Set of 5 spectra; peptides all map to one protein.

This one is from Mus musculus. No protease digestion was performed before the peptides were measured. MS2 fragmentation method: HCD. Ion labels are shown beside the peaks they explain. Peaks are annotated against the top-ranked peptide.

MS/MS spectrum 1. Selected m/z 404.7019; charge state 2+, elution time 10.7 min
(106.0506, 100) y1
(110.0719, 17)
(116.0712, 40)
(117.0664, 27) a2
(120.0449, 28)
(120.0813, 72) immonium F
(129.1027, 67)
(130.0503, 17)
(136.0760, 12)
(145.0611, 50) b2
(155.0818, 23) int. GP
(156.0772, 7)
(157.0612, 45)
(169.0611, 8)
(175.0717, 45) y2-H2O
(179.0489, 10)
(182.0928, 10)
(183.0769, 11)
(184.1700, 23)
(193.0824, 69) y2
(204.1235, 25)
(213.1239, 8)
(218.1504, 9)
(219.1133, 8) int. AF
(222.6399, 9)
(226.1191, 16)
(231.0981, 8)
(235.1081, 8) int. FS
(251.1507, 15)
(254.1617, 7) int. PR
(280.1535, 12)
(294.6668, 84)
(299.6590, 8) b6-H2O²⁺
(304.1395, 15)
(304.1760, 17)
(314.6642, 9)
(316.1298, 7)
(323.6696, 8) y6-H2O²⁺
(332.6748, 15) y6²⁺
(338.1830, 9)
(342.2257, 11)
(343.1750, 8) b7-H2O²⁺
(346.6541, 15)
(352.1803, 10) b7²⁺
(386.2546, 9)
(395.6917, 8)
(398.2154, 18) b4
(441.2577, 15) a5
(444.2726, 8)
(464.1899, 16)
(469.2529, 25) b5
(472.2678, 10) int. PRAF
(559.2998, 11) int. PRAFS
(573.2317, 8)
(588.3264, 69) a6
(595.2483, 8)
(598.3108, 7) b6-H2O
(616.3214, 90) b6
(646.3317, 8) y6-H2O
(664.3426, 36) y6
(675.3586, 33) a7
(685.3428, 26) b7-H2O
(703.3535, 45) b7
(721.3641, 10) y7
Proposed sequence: SGPRAFSS (high, 99%)

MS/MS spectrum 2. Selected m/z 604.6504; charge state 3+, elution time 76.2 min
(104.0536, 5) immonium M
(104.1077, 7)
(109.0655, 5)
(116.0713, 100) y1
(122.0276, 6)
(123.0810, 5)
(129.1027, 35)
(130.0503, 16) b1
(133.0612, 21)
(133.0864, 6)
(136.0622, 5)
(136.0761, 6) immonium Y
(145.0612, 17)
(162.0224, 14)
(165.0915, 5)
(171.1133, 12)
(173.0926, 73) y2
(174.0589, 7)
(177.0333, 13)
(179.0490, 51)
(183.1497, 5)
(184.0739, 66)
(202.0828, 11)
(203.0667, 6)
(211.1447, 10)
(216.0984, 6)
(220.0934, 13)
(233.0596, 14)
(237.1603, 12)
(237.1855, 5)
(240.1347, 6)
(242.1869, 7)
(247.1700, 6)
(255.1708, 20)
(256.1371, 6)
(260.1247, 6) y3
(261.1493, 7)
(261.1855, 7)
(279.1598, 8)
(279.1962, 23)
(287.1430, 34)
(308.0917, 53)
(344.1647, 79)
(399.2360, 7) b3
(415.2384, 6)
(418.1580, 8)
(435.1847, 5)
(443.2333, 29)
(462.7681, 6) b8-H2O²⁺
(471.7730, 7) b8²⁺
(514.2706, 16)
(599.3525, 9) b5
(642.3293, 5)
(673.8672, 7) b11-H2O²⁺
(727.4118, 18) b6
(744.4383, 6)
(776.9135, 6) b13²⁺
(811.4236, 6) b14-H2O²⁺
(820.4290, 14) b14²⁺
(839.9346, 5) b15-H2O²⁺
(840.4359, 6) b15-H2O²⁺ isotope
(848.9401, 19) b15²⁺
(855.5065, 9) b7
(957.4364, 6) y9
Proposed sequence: [Acetyl]-SIRVTQKSYKMSTSGP (high, 99%)

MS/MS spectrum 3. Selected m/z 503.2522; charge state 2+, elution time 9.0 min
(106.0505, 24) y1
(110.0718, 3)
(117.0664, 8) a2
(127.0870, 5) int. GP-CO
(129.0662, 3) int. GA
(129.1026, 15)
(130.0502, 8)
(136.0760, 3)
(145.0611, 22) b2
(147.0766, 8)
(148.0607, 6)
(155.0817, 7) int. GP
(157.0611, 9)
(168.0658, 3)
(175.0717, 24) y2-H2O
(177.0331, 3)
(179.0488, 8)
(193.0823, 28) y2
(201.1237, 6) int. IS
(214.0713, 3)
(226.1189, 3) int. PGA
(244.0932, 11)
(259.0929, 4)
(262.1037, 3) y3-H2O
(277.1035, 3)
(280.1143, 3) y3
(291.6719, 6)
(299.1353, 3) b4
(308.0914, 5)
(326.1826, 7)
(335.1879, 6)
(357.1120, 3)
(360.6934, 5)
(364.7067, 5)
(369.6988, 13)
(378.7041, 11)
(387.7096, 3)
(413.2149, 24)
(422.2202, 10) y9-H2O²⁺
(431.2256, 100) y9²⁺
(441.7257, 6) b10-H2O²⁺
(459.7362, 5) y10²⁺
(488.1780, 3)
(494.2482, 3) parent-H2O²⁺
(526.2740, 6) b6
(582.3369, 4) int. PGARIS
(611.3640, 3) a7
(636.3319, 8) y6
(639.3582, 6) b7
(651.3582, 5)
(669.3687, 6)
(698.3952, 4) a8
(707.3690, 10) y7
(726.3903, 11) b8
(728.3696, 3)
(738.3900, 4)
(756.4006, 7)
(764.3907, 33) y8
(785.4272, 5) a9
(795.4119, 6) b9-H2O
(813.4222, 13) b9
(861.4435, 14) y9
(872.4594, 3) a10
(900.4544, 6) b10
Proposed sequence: SGPGARISSSS (high, 99%)

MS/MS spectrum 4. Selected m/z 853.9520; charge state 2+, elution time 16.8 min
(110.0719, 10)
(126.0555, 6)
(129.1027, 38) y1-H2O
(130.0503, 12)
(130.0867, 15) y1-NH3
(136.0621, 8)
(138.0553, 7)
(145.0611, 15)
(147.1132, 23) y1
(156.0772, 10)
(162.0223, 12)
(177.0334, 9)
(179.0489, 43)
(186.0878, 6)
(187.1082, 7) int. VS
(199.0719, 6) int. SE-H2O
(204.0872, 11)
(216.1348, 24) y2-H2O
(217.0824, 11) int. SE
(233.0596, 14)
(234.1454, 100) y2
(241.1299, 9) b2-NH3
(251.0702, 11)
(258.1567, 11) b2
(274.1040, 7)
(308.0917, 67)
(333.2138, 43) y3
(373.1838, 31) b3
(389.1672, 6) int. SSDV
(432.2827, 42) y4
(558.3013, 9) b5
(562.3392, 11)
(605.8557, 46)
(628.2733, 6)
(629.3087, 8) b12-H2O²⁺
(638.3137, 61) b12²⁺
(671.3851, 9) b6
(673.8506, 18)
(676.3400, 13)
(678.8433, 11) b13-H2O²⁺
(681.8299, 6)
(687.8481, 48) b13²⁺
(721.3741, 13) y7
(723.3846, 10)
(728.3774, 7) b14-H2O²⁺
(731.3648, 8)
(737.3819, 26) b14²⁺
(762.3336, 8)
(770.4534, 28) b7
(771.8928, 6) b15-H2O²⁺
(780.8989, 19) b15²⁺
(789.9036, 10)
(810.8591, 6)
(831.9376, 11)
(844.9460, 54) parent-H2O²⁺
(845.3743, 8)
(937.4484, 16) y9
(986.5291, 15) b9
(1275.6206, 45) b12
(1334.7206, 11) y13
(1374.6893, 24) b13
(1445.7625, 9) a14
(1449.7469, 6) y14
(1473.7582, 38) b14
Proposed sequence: TRDGKLVSESSDVVSK (high, 99%)

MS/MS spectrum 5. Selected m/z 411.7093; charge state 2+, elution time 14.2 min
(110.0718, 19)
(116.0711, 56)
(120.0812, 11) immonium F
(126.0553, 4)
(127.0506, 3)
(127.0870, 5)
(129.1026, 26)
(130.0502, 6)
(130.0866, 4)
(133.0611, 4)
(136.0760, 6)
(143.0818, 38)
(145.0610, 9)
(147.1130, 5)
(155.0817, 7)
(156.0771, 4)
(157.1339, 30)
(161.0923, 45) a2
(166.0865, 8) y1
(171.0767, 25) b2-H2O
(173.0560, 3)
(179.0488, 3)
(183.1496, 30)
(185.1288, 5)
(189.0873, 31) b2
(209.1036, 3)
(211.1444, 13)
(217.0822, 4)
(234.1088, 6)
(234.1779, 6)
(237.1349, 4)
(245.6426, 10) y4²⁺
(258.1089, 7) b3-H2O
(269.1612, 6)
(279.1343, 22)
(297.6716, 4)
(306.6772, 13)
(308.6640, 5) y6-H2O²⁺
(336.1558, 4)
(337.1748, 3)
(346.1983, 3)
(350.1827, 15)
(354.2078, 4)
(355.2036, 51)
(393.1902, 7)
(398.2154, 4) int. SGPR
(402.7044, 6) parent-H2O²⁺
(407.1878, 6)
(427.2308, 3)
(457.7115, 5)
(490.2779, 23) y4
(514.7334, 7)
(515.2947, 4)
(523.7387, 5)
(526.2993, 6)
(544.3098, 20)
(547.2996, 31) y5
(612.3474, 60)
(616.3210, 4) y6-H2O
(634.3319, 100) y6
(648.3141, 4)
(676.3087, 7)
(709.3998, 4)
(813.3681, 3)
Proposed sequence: STSGPRAF (high, 98%)

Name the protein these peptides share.
Keratin, type II cytoskeletal 8 (Krt8, P11679).

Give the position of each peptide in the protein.
SIRVTQKSYKMSTSGP (2-17), STSGPRAF (13-20), SGPRAFSS (15-22), SGPGARISSSS (27-37), TRDGKLVSESSDVVSK (475-490).

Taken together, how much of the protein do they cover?
48 of the 490 residues, or 10%.